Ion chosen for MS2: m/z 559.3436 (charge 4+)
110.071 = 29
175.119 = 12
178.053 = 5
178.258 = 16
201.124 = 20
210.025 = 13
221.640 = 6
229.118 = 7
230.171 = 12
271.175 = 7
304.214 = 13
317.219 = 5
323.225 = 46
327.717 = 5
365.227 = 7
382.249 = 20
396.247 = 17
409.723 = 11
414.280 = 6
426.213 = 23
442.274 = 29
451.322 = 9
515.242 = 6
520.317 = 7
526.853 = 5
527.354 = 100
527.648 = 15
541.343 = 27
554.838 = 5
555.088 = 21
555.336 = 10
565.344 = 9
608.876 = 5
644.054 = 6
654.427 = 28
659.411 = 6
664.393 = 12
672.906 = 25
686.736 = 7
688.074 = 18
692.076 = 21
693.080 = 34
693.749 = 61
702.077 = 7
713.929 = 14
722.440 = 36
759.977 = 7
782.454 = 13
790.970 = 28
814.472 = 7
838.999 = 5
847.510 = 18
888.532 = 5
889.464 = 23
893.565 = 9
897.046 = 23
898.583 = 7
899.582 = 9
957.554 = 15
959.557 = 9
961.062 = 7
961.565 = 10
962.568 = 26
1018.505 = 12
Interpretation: [TMTpro]-HVLHVQLNRPEK[TMTpro]R
Chance of being right: 99%
Order not fixed by the main ion series: L7-E11
Explained peaks: H immonium 110.071, y1 175.119, b1^2+ 221.640, b2^2+ 271.175, y2^2+ 304.214, b3^2+ 327.717, b4^2+ 396.247, a1 414.280, b1 442.274, y10^3+ 527.648, b2 541.343, p-H2O^4+ 554.838, p-NH3^4+ 555.088, p-NH3^4+ isotope 555.336, y11^3+ 565.344, y7^2+ 608.876, b3 654.427, y8-NH3^2+ 664.393, y8^2+ 672.906, y9-NH3^2+ 713.929, y9^2+ 722.440, y10-NH3^2+ 782.454, y10^2+ 790.970, b11^2+ 814.472, y11-NH3^2+ 838.999, y11^2+ 847.510, y12-NH3^2+ 888.532, y12^2+ 897.046

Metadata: The sample was sourced from Mus musculus. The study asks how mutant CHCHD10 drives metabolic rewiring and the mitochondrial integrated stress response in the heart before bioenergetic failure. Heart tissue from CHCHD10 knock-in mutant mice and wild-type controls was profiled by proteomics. Protein digestion was performed with trypsin. Instrument: Orbitrap Fusion Lumos (fragmentation by HCD).